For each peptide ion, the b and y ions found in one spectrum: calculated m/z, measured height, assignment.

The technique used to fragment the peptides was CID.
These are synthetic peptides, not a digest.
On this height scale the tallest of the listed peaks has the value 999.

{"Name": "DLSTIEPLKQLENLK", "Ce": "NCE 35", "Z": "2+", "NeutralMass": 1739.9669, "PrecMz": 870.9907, "Mz": [316.150,374.240,417.198,436.764,493.306,499.282,503.282,530.282,541.832,563.311,606.353,616.366,619.853,659.325,662.895,684.374,713.419,741.396,744.425,756.935,797.938,813.477,985.604,997.556,1082.657,1125.615,1211.699,1238.699,1324.783,1367.742,1425.831,1481.785,1512.863,1594.869], "y": [20,60,50,20,30,10,50,40,50,30,40,80,40,90,70,50,200,280,110,350,310,450,50,50,999,70,559,90,110,110,40,40,20,60], "label": ["b3+","y3+","b4+","y7++","y8++","b9++","y4+","b5+","y9++","b10++","y10++","y5+","b11++","b6+","y11++","b12++","y12++","b13++","y6+","y13++","b14++","y14++","y8+","b9+","y9+","b10+","y10+","b11+","y11+","b12+","y12+","b13+","y13+","b14+"]}

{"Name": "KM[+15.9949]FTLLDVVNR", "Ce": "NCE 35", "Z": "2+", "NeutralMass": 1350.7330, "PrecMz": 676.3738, "Mz": [276.138,289.162,388.230,487.299,602.326,612.326,637.338,715.410,750.422,828.494,865.449,929.541,964.517,1076.610,1223.645], "y": [62,62,187,937,562,250,125,687,125,437,500,562,62,999,687], "label": ["b2+","y2+","y3+","y4+","y5+","y10++","b5+","y6+","b6+","y7+","b7+","y8+","b8+","y9+","y10+"]}

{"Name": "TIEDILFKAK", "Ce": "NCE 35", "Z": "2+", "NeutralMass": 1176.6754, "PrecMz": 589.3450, "Mz": [215.139,218.150,303.702,344.182,346.245,417.758,459.209,480.774,482.279,493.313,538.821,572.293,606.397,685.377,719.481,832.445,834.508,960.540,963.551,1031.577], "y": [190,60,20,50,80,30,150,10,410,260,150,110,340,50,200,40,330,10,999,70], "label": ["b2+","y2+","y5++","b3+","y3+","y7++","b4+","b8++","y8++","y4+","y9++","b5+","y5+","b6+","y6+","b7+","y7+","b8+","y8+","b9+"]}

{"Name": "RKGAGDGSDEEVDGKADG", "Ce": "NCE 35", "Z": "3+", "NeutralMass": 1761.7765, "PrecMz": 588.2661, "Mz": [262.103,281.627,285.203,293.159,331.161,365.186,390.198,395.682,413.262,422.699,447.220,460.204,470.283,487.220,517.717,551.742,561.233,562.247,585.310,601.276,642.332,658.789,661.315,675.768,687.300,711.287,729.364,751.348,786.866,790.358,844.391,919.400,973.433,1034.427,1102.476], "y": [58,14,14,188,14,14,87,14,130,738,405,29,87,405,116,956,333,999,29,362,87,709,637,14,72,72,116,405,217,362,304,116,43,43,29], "label": ["y3+","y6++","b2+","b6++","y7++","b8++","y4+","y8++","b4+","b9++","y5+","y9++","b5+","b10++","y10++","b11++","y11++","y6+","b6+","b12++","b7+","b13++","y7+","y14++","b14++","y15++","b8+","b15++","b16++","y8+","b9+","y9+","b10+","y10+","b11+"]}

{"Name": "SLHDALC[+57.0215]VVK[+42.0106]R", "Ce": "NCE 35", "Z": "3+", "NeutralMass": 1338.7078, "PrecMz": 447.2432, "Mz": [175.119,201.123,222.650,272.184,319.169,338.182,345.224,352.200,399.184,408.742,444.293,453.209,498.253,524.246,543.361,570.303,583.305,637.330,703.392,797.361,896.429], "y": [270,10,200,250,110,10,679,609,999,130,20,10,170,40,989,30,60,300,150,240,110], "label": ["y1+","b2+","y3++","y4++","b6++","b3+","y2+","y5++","b7++","y6++","y3+","b4+","b9++","b5+","y4+","y9++","b10++","b6+","y5+","b7+","b8+"]}

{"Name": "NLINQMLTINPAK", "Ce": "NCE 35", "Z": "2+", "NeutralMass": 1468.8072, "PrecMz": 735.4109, "Mz": [228.134,315.203,341.218,429.246,455.261,542.330,565.305,583.320,621.847,643.377,678.389,714.360,756.461,827.444,887.502,928.492,1015.560,1041.576,1129.603,1155.619,1242.688,1323.709], "y": [50,260,260,699,40,200,30,110,170,579,40,150,340,170,330,100,200,290,999,260,380,60], "label": ["b2+","y3+","b3+","y4+","b4+","y5+","y10++","b5+","y11++","y6+","y12++","b6+","y7+","b7+","y8+","b8+","y9+","b9+","y10+","b10+","y11+","b12+"]}

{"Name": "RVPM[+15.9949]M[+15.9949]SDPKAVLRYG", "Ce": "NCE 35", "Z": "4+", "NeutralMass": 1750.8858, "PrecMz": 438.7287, "Mz": [177.118,250.636,256.177,324.154,353.230,358.841,367.670,395.204,403.748,415.542,418.217,425.183,452.274,453.237,499.579,500.265,508.288,509.788,537.757,553.304,559.625,573.276,607.356,622.810,626.821,678.393,679.352], "y": [20,60,180,130,10,20,60,30,10,20,70,270,999,549,50,90,50,50,10,160,10,50,10,20,90,50,10], "label": ["b3++","b4++","b2+","b5++","b3+","b9+++","b6++","y3+","y7++","b11+++","y11+++","b7++","y8++","b12+++","y13+++","b4+","y4+","y9++","b9++","y10++","b14+++","b10++","y5+","b11++","y11++","y6+","b12++"]}

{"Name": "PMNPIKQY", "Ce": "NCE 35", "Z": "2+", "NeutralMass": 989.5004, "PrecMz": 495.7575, "Mz": [182.081,229.101,310.140,324.689,341.191,343.143,381.711,405.221,438.235,440.196,447.231,551.319,553.280,648.372,681.375,762.414,809.434,893.455], "y": [390,390,160,70,10,759,50,290,250,50,20,30,260,899,430,999,200,100], "label": ["y1+","b2+","y2+","y5++","b6++","b3+","y6++","b7++","y3+","b4+","y7++","y4+","b5+","y5+","b6+","y6+","b7+","y7+"]}

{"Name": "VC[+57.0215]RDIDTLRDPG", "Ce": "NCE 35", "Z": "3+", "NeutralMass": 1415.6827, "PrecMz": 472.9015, "Mz": [173.092,260.106,266.121,279.156,288.119,322.663,329.680,380.176,387.193,416.207,430.700,443.735,444.220,487.242,501.249,531.234,557.304,565.293,579.299,622.806,644.318,658.352,659.314,671.333,759.345,773.379,860.393], "y": [140,70,160,50,50,150,220,999,90,270,200,30,470,110,20,260,589,210,340,759,290,579,909,50,210,280,70], "label": ["y2+","b2+","b4++","y5++","y3+","b5++","y6++","b6++","y7++","b3+","b7++","y8++","y4+","b8++","y9++","b4+","y5+","b9++","y10++","b10++","b5+","y6+","y11++","b11++","b6+","y7+","b7+"]}

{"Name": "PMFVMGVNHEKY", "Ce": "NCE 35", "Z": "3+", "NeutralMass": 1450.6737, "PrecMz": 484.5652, "Mz": [182.081,229.101,288.642,310.176,345.664,376.169,395.198,423.709,439.219,475.237,489.229,507.238,538.763,571.760,576.278,606.278,612.298,635.807,663.299,677.818,690.321,762.368,789.389,846.410,977.451,1076.519], "y": [132,198,33,55,55,99,33,88,99,187,99,44,241,55,99,88,999,362,110,604,132,33,22,99,121,11], "label": ["y1+","b2+","y4++","y2+","y5++","b3+","y6++","y7++","y3+","b4+","y8++","b9++","y9++","b10++","y4+","b5+","y10++","b11++","b6+","y11++","y5+","b7+","y6+","y7+","y8+","y9+"]}

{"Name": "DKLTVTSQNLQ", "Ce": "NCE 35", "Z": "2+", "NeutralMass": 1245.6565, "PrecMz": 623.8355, "Mz": [244.129,260.160,357.213,374.203,458.261,494.259,502.262,550.801,557.329,566.322,589.294,658.377,690.342,745.409,789.410,873.468,890.458,987.511,1003.542,1100.595], "y": [40,70,70,60,200,20,100,150,999,10,370,390,999,130,260,170,130,160,110,719], "label": ["b2+","y2+","b3+","y3+","b4+","b9++","y4+","b10++","b5+","y10++","y5+","b6+","y6+","b7+","y7+","b8+","y8+","b9+","y9+","b10+"]}